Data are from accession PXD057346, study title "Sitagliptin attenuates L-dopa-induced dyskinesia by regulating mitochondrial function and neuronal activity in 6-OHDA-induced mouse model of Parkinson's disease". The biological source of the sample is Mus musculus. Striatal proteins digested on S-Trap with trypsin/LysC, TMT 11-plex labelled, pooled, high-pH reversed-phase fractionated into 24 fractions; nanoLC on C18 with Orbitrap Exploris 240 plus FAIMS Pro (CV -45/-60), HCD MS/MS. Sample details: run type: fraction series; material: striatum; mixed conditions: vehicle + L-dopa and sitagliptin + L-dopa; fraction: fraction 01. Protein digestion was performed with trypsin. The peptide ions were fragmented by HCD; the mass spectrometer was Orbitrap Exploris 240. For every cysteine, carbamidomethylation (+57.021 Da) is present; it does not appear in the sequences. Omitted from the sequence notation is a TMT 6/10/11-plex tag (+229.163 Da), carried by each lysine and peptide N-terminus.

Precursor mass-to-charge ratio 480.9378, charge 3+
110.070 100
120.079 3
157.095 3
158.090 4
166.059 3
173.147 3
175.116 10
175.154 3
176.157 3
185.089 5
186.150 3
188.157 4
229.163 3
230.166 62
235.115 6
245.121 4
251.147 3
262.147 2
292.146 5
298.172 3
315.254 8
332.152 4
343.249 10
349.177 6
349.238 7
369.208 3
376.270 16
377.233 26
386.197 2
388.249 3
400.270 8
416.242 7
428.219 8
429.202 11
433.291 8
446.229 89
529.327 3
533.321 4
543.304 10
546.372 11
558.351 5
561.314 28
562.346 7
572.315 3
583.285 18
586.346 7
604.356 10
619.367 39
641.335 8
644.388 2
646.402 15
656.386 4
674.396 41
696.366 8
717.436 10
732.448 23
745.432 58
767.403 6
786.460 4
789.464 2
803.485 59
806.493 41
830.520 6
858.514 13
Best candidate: FPSLALHPSSR
Match confidence: confident
Modifications: only the fixed ones
Elemental formula: C63[13C]4H106N17[15N]O17
Precursor mass error: -11.9 ppm
Cleavages seen: 9 of 10
Taxon: Mus musculus
Observed mass: 1439.792 Da
Identified fragments: y1 = 175.12, y2 = 262.15, y3 = 349.18, y4 = 446.23, y5 = 583.29, y5^2 = 292.15, y6 = 696.37, y7 = 767.40, b1 = 377.23, b3 = 561.31, b4 = 674.40, b5 = 745.43, b6 = 858.51, y1-17 = 158.09, y2-17 = 245.12, y3-17 = 332.15, y4-18 = 428.22, y4-17 = 429.20, b3-18 = 543.30, b4-18 = 656.39, a1 = 349.24, a3 = 533.32, a4 = 646.40, a5 = 717.44, a6 = 830.52, internal PS-28 = 157.10, internal PS = 185.09, internal HP = 235.12, internal LH = 251.15, internal PSL = 298.17, internal PSLA = 369.21, immonium H = 110.07, immonium F = 120.08, cleaved tag = 230.17